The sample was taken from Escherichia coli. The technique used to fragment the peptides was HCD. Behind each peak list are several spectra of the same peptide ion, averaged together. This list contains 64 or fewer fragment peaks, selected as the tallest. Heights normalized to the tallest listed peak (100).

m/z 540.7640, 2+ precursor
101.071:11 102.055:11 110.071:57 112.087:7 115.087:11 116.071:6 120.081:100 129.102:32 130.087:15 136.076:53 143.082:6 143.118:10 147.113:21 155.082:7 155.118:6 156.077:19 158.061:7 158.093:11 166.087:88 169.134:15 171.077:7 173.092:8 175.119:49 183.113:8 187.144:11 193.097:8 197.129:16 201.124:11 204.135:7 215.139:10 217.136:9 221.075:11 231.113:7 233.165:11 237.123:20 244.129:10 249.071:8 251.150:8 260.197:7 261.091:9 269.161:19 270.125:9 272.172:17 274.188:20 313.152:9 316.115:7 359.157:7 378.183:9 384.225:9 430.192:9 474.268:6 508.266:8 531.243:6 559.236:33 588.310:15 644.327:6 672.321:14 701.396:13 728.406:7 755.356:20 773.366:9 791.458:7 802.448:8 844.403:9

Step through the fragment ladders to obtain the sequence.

The uncharged mass of the precursor at m/z 540.7640 (2+) is 1079.513 Da.

b series from the N-terminal end, starting value H+ (1.007):
b2 244.129: +243.122 = a gap that may be D + K, or R + S (this step gives no order)
b3 359.157: +115.028 = D
b4 430.192: +71.035 = A
b5 559.236: +129.044 = E
b6 672.321: +113.085 = L/I
b7 773.366: +101.045 = T
b8 844.403: +71.037 = A
Taking water and the last b ion from MH+ leaves 218.11 = a gap that may be A + F (this step gives no order)

Together the steps give (243.122 Da)DAELTA(218.11 Da), with each open stretch written as its mass. Read L as L or I.

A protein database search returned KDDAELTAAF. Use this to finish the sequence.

243.122 = KD (calculated 243.122)
218.11 = AF (calculated 218.106)
Whole peptide: calculated 1079.514 Da, measured 1079.513.

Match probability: 99%
Fragment matches: 166.087 = y1, 237.123 = y2, 244.129 = b2, 359.157 = b3, 430.192 = b4, 559.236 = b5, 672.321 = b6, 773.366 = b7, 844.403 = b8, 755.356 = b7-H2O, 378.183 = b7-H2O++, 531.243 = a5, 644.327 = a6, 316.115 = int DAE, 102.055 = imm(E), 120.081 = imm(F)